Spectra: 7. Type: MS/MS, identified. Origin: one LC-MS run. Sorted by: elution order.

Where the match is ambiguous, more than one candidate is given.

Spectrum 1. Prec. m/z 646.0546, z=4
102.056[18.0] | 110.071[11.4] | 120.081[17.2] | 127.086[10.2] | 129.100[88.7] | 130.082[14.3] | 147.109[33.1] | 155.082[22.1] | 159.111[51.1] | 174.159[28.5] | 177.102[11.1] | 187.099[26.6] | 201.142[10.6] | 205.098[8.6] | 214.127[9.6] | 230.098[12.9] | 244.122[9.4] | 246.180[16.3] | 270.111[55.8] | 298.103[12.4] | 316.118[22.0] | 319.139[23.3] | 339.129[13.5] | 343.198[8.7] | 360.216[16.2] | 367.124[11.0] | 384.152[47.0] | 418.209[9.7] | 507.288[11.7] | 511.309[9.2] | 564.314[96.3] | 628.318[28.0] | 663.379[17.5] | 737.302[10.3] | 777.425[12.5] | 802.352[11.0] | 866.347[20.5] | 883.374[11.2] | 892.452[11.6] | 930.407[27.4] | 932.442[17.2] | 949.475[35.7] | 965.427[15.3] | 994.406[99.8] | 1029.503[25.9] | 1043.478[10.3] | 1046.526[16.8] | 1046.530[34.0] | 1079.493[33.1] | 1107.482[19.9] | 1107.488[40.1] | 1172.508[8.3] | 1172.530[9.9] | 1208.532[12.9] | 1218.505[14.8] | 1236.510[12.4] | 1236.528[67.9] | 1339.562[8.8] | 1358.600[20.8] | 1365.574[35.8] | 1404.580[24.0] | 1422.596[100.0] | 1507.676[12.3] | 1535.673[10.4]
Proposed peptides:
1. SVEM[+15.9949]HHEQLEEGLPGDNVGFNVK | near certain, 99%
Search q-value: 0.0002
Residues the ladder does not order: S1-H6, F20-N21, V22-K23
Annotated peaks:
102.056[18.0] <imm E> | 110.071[11.4] <imm H> | 120.081[17.2] <imm F> | 127.086[10.2] <PG-CO internal> | 129.100[88.7] <?> | 130.082[14.3] <?> | 147.109[33.1] <?> | 155.082[22.1] <PG internal> | 159.111[51.1] <a2> | 174.159[28.5] <?> | 177.102[11.1] <GF-CO internal> | 187.099[26.6] <?> | 201.142[10.6] <?> | 205.098[8.6] <GF internal> | 214.127[9.6] <?> | 230.098[12.9] <?> | 244.122[9.4] <?> | 246.180[16.3] <y2> | 270.111[55.8] <PGD internal> | 298.103[12.4] <?> | 316.118[22.0] <?> | 319.139[23.3] <GFN internal> | 339.129[13.5] <?> | 343.198[8.7] <y3-NH3> | 360.216[16.2] <?> | 367.124[11.0] <?> | 384.152[47.0] <PGDN internal> | 418.209[9.7] <NVGF internal> | 507.288[11.7] <y4> | 511.309[9.2] <?> | 564.314[96.3] <y5> | 628.318[28.0] <?> | 663.379[17.5] <y6> | 737.302[10.3] <b6> | 777.425[12.5] <y7> | 802.352[11.0] <b7-CH4SO> | 866.347[20.5] <b7> | 883.374[11.2] <?> | 892.452[11.6] <y8> | 930.407[27.4] <b8-CH4SO> | 932.442[17.2] <y9-NH3> | 949.475[35.7] <y9> | 965.427[15.3] <?> | 994.406[99.8] <b8> | 1029.503[25.9] <y10-NH3> | 1043.478[10.3] <?> | 1046.526[16.8] <y10> | 1046.530[34.0] <?> | 1079.493[33.1] <a9> | 1107.482[19.9] <?> | 1107.488[40.1] <b9> | 1172.508[8.3] <?> | 1172.530[9.9] <b10-CH4SO> | 1208.532[12.9] <a10> | 1218.505[14.8] <?> | 1236.510[12.4] <?> | 1236.528[67.9] <b10> | 1339.562[8.8] <?> | 1358.600[20.8] <b12-CH4SO> | 1365.574[35.8] <b11> | 1404.580[24.0] <b12-H2O> | 1422.596[100.0] <b12> | 1507.676[12.3] <a13> | 1535.673[10.4] <b13>

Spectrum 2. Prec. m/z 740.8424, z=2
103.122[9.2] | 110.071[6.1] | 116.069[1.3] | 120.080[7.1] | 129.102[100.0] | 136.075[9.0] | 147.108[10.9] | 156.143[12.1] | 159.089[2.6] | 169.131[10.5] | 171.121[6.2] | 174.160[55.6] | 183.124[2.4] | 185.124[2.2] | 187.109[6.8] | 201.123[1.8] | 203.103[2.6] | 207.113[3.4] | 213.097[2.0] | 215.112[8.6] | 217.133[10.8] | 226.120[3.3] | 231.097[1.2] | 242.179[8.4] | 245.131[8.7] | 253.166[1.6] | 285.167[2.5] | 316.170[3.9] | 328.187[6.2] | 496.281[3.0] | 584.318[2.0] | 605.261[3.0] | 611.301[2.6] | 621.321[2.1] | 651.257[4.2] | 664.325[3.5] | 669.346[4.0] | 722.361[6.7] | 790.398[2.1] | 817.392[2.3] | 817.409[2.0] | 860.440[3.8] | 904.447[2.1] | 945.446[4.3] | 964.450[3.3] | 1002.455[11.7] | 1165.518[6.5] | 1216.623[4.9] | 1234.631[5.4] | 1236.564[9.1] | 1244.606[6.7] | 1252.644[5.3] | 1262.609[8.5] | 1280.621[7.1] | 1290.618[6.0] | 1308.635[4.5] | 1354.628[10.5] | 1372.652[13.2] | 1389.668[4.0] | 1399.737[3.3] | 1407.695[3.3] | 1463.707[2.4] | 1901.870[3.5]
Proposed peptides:
1. LMAYGGNYDSYVK | very likely, 90%
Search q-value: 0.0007
Residues the ladder does not order: L1-M2, G6-Y8, S10-K13
Annotated peaks:
103.122[9.2] <?> | 110.071[6.1] <?> | 116.069[1.3] <?> | 120.080[7.1] <?> | 129.102[100.0] <y1-H2O> | 136.075[9.0] <imm Y> | 147.108[10.9] <?> | 156.143[12.1] <?> | 159.089[2.6] <?> | 169.131[10.5] <?> | 171.121[6.2] <?> | 174.160[55.6] <?> | 183.124[2.4] <?> | 185.124[2.2] <?> | 187.109[6.8] <?> | 201.123[1.8] <?> | 203.103[2.6] <?> | 207.113[3.4] <?> | 213.097[2.0] <?> | 215.112[8.6] <?> | 217.133[10.8] <a2> | 226.120[3.3] <?> | 231.097[1.2] <?> | 242.179[8.4] <?> | 245.131[8.7] <b2> | 253.166[1.6] <?> | 285.167[2.5] <?> | 316.170[3.9] <b3> | 328.187[6.2] <?> | 496.281[3.0] <y4> | 584.318[2.0] <?> | 605.261[3.0] <?> | 611.301[2.6] <y5> | 621.321[2.1] <?> | 651.257[4.2] <?> | 664.325[3.5] <?> | 669.346[4.0] <?> | 722.361[6.7] <?> | 790.398[2.1] <?> | 817.392[2.3] <?> | 817.409[2.0] <?> | 860.440[3.8] <?> | 904.447[2.1] <?> | 945.446[4.3] <y8> | 964.450[3.3] <?> | 1002.455[11.7] <y9> | 1165.518[6.5] <y10> | 1216.623[4.9] <?> | 1234.631[5.4] <?> | 1236.564[9.1] <y11> | 1244.606[6.7] <?> | 1252.644[5.3] <?> | 1262.609[8.5] <?> | 1280.621[7.1] <?> | 1290.618[6.0] <?> | 1308.635[4.5] <?> | 1354.628[10.5] <?> | 1372.652[13.2] <?> | 1389.668[4.0] <?> | 1399.737[3.3] <?> | 1407.695[3.3] <?> | 1463.707[2.4] <?> | 1901.870[3.5] <?>

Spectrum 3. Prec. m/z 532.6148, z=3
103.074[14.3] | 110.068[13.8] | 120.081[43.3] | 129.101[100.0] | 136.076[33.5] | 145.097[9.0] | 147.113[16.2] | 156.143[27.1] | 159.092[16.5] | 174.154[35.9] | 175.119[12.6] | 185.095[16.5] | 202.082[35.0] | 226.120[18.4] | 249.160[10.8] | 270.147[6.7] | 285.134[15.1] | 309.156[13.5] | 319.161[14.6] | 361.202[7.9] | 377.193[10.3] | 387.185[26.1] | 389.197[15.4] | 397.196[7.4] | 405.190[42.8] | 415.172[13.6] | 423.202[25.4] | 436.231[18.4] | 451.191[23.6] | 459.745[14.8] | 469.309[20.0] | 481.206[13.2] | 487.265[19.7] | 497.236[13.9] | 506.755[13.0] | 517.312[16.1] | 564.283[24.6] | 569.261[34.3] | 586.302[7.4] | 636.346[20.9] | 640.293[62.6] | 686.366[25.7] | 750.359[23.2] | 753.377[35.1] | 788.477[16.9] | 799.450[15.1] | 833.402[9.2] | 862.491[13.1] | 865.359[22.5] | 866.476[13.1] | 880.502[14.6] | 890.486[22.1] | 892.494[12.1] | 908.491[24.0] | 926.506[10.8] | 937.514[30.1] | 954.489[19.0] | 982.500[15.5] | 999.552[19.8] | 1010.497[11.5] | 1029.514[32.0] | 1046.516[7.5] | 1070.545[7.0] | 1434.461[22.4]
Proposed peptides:
1. ATAISSAGALIAYSGDK | very likely, 90%
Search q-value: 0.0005
Residues the ladder does not order: A1-G8, Y13-S14, G15-D16
Annotated peaks:
103.074[14.3] <?> | 110.068[13.8] <?> | 120.081[43.3] <?> | 129.101[100.0] <y1-H2O> | 136.076[33.5] <imm Y> | 145.097[9.0] <a2> | 147.113[16.2] <y1> | 156.143[27.1] <?> | 159.092[16.5] <?> | 174.154[35.9] <?> | 175.119[12.6] <?> | 185.095[16.5] <?> | 202.082[35.0] <?> | 226.120[18.4] <b3-H2O> | 249.160[10.8] <?> | 270.147[6.7] <?> | 285.134[15.1] <y5++> | 309.156[13.5] <?> | 319.161[14.6] <y3> | 361.202[7.9] <?> | 377.193[10.3] <y7++> | 387.185[26.1] <?> | 389.197[15.4] <?> | 397.196[7.4] <?> | 405.190[42.8] <?> | 415.172[13.6] <?> | 423.202[25.4] <?> | 436.231[18.4] <?> | 451.191[23.6] <?> | 459.745[14.8] <?> | 469.309[20.0] <?> | 481.206[13.2] <?> | 487.265[19.7] <?> | 497.236[13.9] <?> | 506.755[13.0] <?> | 517.312[16.1] <?> | 564.283[24.6] <?> | 569.261[34.3] <y5> | 586.302[7.4] <?> | 636.346[20.9] <?> | 640.293[62.6] <y6> | 686.366[25.7] <?> | 750.359[23.2] <?> | 753.377[35.1] <y7> | 788.477[16.9] <?> | 799.450[15.1] <?> | 833.402[9.2] <?> | 862.491[13.1] <?> | 865.359[22.5] <?> | 866.476[13.1] <y8> | 880.502[14.6] <?> | 890.486[22.1] <?> | 892.494[12.1] <?> | 908.491[24.0] <?> | 926.506[10.8] <?> | 937.514[30.1] <y9> | 954.489[19.0] <?> | 982.500[15.5] <?> | 999.552[19.8] <?> | 1010.497[11.5] <?> | 1029.514[32.0] <?> | 1046.516[7.5] <?> | 1070.545[7.0] <?> | 1434.461[22.4] <?>

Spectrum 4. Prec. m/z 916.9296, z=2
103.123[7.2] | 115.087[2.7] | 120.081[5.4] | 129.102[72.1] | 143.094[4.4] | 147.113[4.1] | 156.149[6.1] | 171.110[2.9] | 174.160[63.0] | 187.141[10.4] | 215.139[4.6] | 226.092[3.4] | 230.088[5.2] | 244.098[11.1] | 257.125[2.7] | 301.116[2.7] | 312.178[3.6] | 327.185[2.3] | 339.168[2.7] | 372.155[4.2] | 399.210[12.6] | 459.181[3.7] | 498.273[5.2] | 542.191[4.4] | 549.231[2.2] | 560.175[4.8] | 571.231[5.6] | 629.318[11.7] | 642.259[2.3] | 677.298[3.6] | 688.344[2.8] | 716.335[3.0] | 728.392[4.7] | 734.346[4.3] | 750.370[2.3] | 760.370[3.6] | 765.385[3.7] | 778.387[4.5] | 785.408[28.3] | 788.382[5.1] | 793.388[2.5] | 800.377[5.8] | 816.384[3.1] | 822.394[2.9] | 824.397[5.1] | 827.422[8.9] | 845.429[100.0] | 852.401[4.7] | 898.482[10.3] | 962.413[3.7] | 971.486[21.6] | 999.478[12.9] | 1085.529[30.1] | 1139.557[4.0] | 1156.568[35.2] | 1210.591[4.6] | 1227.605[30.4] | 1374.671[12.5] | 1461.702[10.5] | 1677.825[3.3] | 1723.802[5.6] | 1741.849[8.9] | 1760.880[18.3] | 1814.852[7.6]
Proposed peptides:
1. AANDSFAANWGVMVSHR | near certain, 99%
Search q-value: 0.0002
Residues the ladder does not order: A1-N3, H16-R17
Annotated peaks:
103.123[7.2] <?> | 115.087[2.7] <a2> | 120.081[5.4] <imm F> | 129.102[72.1] <?> | 143.094[4.4] <?> | 147.113[4.1] <?> | 156.149[6.1] <?> | 171.110[2.9] <?> | 174.160[63.0] <?> | 187.141[10.4] <?> | 215.139[4.6] <?> | 226.092[3.4] <?> | 230.088[5.2] <?> | 244.098[11.1] <?> | 257.125[2.7] <b3> | 301.116[2.7] <AND internal> | 312.178[3.6] <y2> | 327.185[2.3] <?> | 339.168[2.7] <?> | 372.155[4.2] <b4> | 399.210[12.6] <y3> | 459.181[3.7] <b5> | 498.273[5.2] <y4> | 542.191[4.4] <?> | 549.231[2.2] <?> | 560.175[4.8] <?> | 571.231[5.6] <?> | 629.318[11.7] <y5> | 642.259[2.3] <?> | 677.298[3.6] <?> | 688.344[2.8] <?> | 716.335[3.0] <?> | 728.392[4.7] <y6> | 734.346[4.3] <?> | 750.370[2.3] <?> | 760.370[3.6] <?> | 765.385[3.7] <?> | 778.387[4.5] <?> | 785.408[28.3] <y7> | 788.382[5.1] <?> | 793.388[2.5] <?> | 800.377[5.8] <?> | 816.384[3.1] <?> | 822.394[2.9] <?> | 824.397[5.1] <?> | 827.422[8.9] <?> | 845.429[100.0] <?> | 852.401[4.7] <?> | 898.482[10.3] <?> | 962.413[3.7] <?> | 971.486[21.6] <y8> | 999.478[12.9] <?> | 1085.529[30.1] <y9> | 1139.557[4.0] <?> | 1156.568[35.2] <y10> | 1210.591[4.6] <?> | 1227.605[30.4] <y11> | 1374.671[12.5] <y12> | 1461.702[10.5] <y13> | 1677.825[3.3] <?> | 1723.802[5.6] <?> | 1741.849[8.9] <?> | 1760.880[18.3] <?> | 1814.852[7.6] <?>

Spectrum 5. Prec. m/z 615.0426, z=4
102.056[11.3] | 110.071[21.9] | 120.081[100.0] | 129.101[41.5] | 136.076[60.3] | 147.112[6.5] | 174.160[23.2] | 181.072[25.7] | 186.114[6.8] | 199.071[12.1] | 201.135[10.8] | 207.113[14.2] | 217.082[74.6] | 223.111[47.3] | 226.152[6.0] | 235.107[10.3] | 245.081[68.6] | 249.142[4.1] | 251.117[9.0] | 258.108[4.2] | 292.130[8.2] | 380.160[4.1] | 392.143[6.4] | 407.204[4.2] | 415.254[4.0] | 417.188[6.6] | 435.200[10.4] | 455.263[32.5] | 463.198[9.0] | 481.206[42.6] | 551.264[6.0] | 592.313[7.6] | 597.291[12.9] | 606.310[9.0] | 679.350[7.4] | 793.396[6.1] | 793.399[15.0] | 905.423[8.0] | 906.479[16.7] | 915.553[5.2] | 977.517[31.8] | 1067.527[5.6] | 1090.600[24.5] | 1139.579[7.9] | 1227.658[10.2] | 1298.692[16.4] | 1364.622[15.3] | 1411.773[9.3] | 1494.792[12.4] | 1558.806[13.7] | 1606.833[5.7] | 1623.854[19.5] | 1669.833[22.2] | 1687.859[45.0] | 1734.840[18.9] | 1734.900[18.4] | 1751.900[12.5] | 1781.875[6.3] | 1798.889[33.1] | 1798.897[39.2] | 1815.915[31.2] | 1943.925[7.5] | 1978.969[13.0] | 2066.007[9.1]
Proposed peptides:
1. DEFSYQEM[+15.9949]IAHLALNSHPNPK | near certain, 99%
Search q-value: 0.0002
Residues the ladder does not order: D1-E2, P18-P20
Annotated peaks:
102.056[11.3] <imm E> | 110.071[21.9] <imm H> | 120.081[100.0] <imm F> | 129.101[41.5] <y1-H2O> | 136.076[60.3] <imm Y> | 147.112[6.5] <y1> | 174.160[23.2] <?> | 181.072[25.7] <?> | 186.114[6.8] <?> | 199.071[12.1] <?> | 201.135[10.8] <?> | 207.113[14.2] <FS-CO internal> | 217.082[74.6] <a2> | 223.111[47.3] <?> | 226.152[6.0] <?> | 235.107[10.3] <FS internal> | 245.081[68.6] <b2> | 249.142[4.1] <?> | 251.117[9.0] <?> | 258.108[4.2] <QE internal> | 292.130[8.2] <YQ internal> | 380.160[4.1] <?> | 392.143[6.4] <b3> | 407.204[4.2] <?> | 415.254[4.0] <?> | 417.188[6.6] <?> | 435.200[10.4] <?> | 455.263[32.5] <y4> | 463.198[9.0] <?> | 481.206[42.6] <?> | 551.264[6.0] <?> | 592.313[7.6] <y5> | 597.291[12.9] <?> | 606.310[9.0] <?> | 679.350[7.4] <y6> | 793.396[6.1] <y7> | 793.399[15.0] <?> | 905.423[8.0] <?> | 906.479[16.7] <y8> | 915.553[5.2] <?> | 977.517[31.8] <y9> | 1067.527[5.6] <?> | 1090.600[24.5] <y10> | 1139.579[7.9] <?> | 1227.658[10.2] <y11> | 1298.692[16.4] <y12> | 1364.622[15.3] <?> | 1411.773[9.3] <y13> | 1494.792[12.4] <?> | 1558.806[13.7] <y14> | 1606.833[5.7] <?> | 1623.854[19.5] <y15-CH4SO> | 1669.833[22.2] <y15-H2O> | 1687.859[45.0] <y15> | 1734.840[18.9] <?> | 1734.900[18.4] <?> | 1751.900[12.5] <?> | 1781.875[6.3] <?> | 1798.889[33.1] <y16-NH3> | 1798.897[39.2] <?> | 1815.915[31.2] <y16> | 1943.925[7.5] <?> | 1978.969[13.0] <y17> | 2066.007[9.1] <y18>

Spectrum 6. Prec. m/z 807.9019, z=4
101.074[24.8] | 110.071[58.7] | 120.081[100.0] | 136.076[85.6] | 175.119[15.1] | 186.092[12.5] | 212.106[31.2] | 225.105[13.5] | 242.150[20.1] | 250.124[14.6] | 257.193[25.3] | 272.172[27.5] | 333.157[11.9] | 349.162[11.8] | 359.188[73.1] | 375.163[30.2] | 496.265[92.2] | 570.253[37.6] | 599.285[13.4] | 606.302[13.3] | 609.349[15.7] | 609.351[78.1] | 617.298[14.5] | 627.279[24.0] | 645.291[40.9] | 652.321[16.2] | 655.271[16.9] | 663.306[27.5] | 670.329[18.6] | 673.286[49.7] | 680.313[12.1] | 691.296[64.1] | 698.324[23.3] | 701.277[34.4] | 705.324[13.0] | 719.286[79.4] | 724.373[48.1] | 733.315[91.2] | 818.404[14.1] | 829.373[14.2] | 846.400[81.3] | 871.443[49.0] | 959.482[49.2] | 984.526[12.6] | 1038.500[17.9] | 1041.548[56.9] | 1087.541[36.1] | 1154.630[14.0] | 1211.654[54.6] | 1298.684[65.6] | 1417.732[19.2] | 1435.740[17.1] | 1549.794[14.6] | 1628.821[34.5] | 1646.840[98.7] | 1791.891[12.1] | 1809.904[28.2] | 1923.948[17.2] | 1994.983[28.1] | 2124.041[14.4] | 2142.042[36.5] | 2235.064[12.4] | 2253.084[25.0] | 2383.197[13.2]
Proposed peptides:
1. KDDPNYILQFANYPNHSGLGLFDIHSPR | near certain, 99%
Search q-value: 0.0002
Residues the ladder does not order: K1-N5, H25-S26
Annotated peaks:
101.074[24.8] <?> | 110.071[58.7] <imm H> | 120.081[100.0] <imm F> | 136.076[85.6] <imm Y> | 175.119[15.1] <y1> | 186.092[12.5] <?> | 212.106[31.2] <?> | 225.105[13.5] <?> | 242.150[20.1] <LQ internal> | 250.124[14.6] <?> | 257.193[25.3] <?> | 272.172[27.5] <y2> | 333.157[11.9] <FAN internal> | 349.162[11.8] <PNH internal> | 359.188[73.1] <?> | 375.163[30.2] <PNY internal> | 496.265[92.2] <y4> | 570.253[37.6] <b5> | 599.285[13.4] <?> | 606.302[13.3] <PNHSGL internal> | 609.349[15.7] <y5> | 609.351[78.1] <?> | 617.298[14.5] <?> | 627.279[24.0] <?> | 645.291[40.9] <?> | 652.321[16.2] <?> | 655.271[16.9] <?> | 663.306[27.5] <?> | 670.329[18.6] <?> | 673.286[49.7] <?> | 680.313[12.1] <?> | 691.296[64.1] <?> | 698.324[23.3] <?> | 701.277[34.4] <?> | 705.324[13.0] <a6> | 719.286[79.4] <?> | 724.373[48.1] <y6> | 733.315[91.2] <b6> | 818.404[14.1] <a7> | 829.373[14.2] <b7-NH3> | 846.400[81.3] <b7> | 871.443[49.0] <y7> | 959.482[49.2] <b8> | 984.526[12.6] <y8> | 1038.500[17.9] <?> | 1041.548[56.9] <y9> | 1087.541[36.1] <b9> | 1154.630[14.0] <y10> | 1211.654[54.6] <y11> | 1298.684[65.6] <y12> | 1417.732[19.2] <y13-H2O> | 1435.740[17.1] <y13> | 1549.794[14.6] <y14> | 1628.821[34.5] <y15-H2O> | 1646.840[98.7] <y15> | 1791.891[12.1] <y16-H2O> | 1809.904[28.2] <y16> | 1923.948[17.2] <y17> | 1994.983[28.1] <y18> | 2124.041[14.4] <y19-H2O> | 2142.042[36.5] <y19> | 2235.064[12.4] <?> | 2253.084[25.0] <y20-NH3> | 2383.197[13.2] <y21>

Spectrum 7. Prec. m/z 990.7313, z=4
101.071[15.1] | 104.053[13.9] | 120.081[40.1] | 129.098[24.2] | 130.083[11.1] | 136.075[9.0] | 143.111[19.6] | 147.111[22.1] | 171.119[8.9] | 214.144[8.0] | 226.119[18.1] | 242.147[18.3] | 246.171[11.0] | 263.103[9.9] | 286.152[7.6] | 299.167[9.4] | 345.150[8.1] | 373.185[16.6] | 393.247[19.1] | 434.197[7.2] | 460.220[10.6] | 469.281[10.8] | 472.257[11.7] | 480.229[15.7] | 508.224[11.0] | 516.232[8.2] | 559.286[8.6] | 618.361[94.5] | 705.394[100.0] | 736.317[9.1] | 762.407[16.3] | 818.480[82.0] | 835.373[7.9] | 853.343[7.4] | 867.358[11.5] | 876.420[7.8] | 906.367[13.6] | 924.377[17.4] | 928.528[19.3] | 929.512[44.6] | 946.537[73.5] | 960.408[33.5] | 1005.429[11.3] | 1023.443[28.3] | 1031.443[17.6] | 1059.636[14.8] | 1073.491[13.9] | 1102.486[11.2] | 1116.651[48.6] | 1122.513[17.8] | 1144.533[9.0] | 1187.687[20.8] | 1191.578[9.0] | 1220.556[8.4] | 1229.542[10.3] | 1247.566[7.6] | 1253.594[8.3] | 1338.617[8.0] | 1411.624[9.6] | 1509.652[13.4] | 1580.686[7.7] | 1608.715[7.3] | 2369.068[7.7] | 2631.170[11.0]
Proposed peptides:
1. GVMGYTEDAVVSSDFLGDTHSSIFDAAAGIQLSPQFVK | very likely, 90%
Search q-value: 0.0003
Residues the ladder does not order: G1-Y5, T6-D8, S12-D14, F15-I23, F24-D25, P34-Q35, F36-V37
Annotated peaks:
101.071[15.1] <imm Q> | 104.053[13.9] <imm M> | 120.081[40.1] <imm F> | 129.098[24.2] <?> | 130.083[11.1] <?> | 136.075[9.0] <imm Y> | 143.111[19.6] <?> | 147.111[22.1] <y1> | 171.119[8.9] <?> | 214.144[8.0] <?> | 226.119[18.1] <PQ internal> | 242.147[18.3] <?> | 246.171[11.0] <?> | 263.103[9.9] <DF internal> | 286.152[7.6] <?> | 299.167[9.4] <?> | 345.150[8.1] <?> | 373.185[16.6] <PQF internal> | 393.247[19.1] <y3> | 434.197[7.2] <?> | 460.220[10.6] <SPQF internal> | 469.281[10.8] <?> | 472.257[11.7] <PQFV internal> | 480.229[15.7] <a5> | 508.224[11.0] <b5> | 516.232[8.2] <?> | 559.286[8.6] <?> | 618.361[94.5] <y5> | 705.394[100.0] <y6> | 736.317[9.1] <?> | 762.407[16.3] <?> | 818.480[82.0] <y7> | 835.373[7.9] <?> | 853.343[7.4] <b8> | 867.358[11.5] <?> | 876.420[7.8] <?> | 906.367[13.6] <b9-H2O> | 924.377[17.4] <b9> | 928.528[19.3] <y8-H2O> | 929.512[44.6] <y8-NH3> | 946.537[73.5] <y8> | 960.408[33.5] <?> | 1005.429[11.3] <b10-H2O> | 1023.443[28.3] <b10> | 1031.443[17.6] <?> | 1059.636[14.8] <y9> | 1073.491[13.9] <?> | 1102.486[11.2] <?> | 1116.651[48.6] <y10> | 1122.513[17.8] <b11> | 1144.533[9.0] <?> | 1187.687[20.8] <y11> | 1191.578[9.0] <?> | 1220.556[8.4] <?> | 1229.542[10.3] <?> | 1247.566[7.6] <?> | 1253.594[8.3] <?> | 1338.617[8.0] <?> | 1411.624[9.6] <b14> | 1509.652[13.4] <?> | 1580.686[7.7] <?> | 1608.715[7.3] <?> | 2369.068[7.7] <b23> | 2631.170[11.0] <b25>

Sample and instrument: Protease: trypsin.